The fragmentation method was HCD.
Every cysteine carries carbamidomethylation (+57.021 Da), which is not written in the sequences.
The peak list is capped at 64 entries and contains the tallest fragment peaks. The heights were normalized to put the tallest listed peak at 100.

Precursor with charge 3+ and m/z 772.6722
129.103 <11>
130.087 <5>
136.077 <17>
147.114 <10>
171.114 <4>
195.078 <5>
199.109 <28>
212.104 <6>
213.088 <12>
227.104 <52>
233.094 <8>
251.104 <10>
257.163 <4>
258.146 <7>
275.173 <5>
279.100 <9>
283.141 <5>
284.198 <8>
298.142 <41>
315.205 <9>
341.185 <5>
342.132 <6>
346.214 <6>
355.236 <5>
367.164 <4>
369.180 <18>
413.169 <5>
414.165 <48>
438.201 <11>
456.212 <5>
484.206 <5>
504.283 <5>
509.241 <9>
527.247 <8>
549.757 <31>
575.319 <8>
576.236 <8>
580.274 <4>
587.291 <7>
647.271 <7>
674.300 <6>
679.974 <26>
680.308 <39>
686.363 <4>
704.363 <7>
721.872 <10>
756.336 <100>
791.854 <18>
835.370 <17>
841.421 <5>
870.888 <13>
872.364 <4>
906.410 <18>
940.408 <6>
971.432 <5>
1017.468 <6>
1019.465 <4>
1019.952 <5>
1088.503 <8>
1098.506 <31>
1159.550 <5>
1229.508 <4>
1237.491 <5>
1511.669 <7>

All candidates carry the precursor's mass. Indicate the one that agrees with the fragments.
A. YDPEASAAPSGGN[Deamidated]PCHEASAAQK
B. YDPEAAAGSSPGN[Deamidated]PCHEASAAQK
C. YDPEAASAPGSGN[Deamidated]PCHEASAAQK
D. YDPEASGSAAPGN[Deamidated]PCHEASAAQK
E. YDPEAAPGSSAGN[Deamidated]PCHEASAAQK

Answer: C

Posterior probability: 0.99
Fragment annotation: y1 = 147.114; y2 = 275.173; y3 = 346.214; y5 = 504.283; y6 = 575.319; y7 = 704.363; y8 = 841.421; y10 = 1098.506; y10²⁺ = 549.757; y15 = 1511.669; y15²⁺ = 756.336; y16²⁺ = 791.854; y17²⁺ = 835.370; y18²⁺ = 870.888; y19²⁺ = 906.410; y21²⁺ = 1019.465; y21³⁺ = 679.974; b2 = 279.100; b5 = 576.236; b6 = 647.271; y1-H2O = 129.103; y1-NH3 = 130.087; y2-H2O = 257.163; y2-NH3 = 258.146; a2 = 251.104; int(PE-CO) = 199.109; int(DP) = 213.088; int(PE) = 227.104; int(PEA) = 298.142; int(DPE) = 342.132; int(PEAA) = 369.180; int(DPEA) = 413.169; int(PGSGN[Deamidated]) = 414.165; int(PEAAS) = 456.212; int(PEAASA) = 527.247; Y immonium = 136.077; y21³⁺ isotope = 680.308